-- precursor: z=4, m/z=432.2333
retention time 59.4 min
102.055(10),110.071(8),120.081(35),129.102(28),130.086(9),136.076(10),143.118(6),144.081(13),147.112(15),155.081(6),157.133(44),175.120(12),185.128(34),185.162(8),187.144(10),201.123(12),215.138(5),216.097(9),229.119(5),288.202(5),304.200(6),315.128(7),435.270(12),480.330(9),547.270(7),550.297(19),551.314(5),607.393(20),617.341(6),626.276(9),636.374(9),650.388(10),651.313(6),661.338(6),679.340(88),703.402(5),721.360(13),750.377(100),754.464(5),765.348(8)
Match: EAEKEGITNFPIHIK
Confidence: 0.60
Marked peaks:
- a1, 102.055
- immonium H, 110.071
- immonium F, 120.081
- y1-H2O, 129.102
- y1-NH3, 130.086
- y1, 147.112
- y5++, 304.200
- y5, 607.393
- b6-H2O, 626.276
- y6, 754.464

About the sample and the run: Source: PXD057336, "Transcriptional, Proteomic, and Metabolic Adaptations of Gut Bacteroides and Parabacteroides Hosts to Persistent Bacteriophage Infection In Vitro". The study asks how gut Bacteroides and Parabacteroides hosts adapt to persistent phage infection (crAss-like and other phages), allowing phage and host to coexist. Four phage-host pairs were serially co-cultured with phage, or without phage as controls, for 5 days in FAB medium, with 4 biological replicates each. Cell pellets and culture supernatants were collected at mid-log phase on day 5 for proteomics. Protease for the digest: trypsin. The instrument was Orbitrap Exploris 480, and the fragmentation method was HCD.